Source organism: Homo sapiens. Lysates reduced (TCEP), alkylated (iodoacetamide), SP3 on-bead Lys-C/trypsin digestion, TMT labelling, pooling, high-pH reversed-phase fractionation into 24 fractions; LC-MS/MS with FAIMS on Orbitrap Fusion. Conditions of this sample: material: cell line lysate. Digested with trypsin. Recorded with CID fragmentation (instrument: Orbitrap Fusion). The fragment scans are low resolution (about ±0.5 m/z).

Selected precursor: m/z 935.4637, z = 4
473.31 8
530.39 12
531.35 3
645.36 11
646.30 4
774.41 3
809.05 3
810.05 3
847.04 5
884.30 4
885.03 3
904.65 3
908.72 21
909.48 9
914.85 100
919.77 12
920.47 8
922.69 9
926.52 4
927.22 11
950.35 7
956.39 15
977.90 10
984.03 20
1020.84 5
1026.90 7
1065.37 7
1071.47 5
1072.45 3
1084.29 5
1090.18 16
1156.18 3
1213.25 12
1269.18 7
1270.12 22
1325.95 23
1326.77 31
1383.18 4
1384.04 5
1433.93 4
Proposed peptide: (tmt)-ATFAGVQTEDWGQFMHIC(cam)DIINTTQDGPK(tmt)
Confidence in the match: 0.60
Lower-ranked matches: something unlisted 0.40
Precursor neutral mass: 3737.826 Da
Annotated peaks: y2 at 473.31, y3 at 530.39, y4 at 645.36, y4 M+1 at 646.30, b7 at 904.65, y15-H2O(2+) or y15-NH3(2+) at 977.90, y8-H2O at 1071.47, b20(2+) at 1269.18, b21(2+) at 1325.95